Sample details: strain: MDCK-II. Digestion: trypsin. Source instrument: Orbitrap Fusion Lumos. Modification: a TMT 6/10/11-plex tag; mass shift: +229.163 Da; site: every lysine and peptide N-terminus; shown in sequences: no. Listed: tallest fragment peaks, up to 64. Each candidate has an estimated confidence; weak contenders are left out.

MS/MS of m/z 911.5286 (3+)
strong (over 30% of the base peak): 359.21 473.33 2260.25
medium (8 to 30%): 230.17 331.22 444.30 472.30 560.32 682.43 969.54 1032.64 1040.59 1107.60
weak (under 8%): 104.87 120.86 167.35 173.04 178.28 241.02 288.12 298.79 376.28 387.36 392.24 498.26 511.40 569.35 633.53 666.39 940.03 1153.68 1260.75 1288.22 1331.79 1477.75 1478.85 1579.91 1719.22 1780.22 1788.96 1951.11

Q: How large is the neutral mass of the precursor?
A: M = (m/z − 1.00728) × 3 = 2731.564 Da.

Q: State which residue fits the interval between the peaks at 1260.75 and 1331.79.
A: The gap comes to 71.04. The residue that fits is alanine (A), residue mass 71.04.

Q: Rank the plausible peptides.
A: ELPLTADALTFAEVSKDPK [99%]

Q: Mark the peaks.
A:
y2	473.33
b1	359.21
b17	2260.25
b2	472.30
intact tag	230.17
b4	682.43
a2	444.30
b7	969.54
b8	1040.59
y5	1032.64
a1	331.22
internal SKD	560.32
internal TAD	288.12
y13(2+)	940.03
y10	1579.91
b9	1153.68
b3	569.35
y8(2+)	666.39
internal PLTAD	498.26
y7	1260.75
y8	1331.79
y9	1478.85
y1	376.28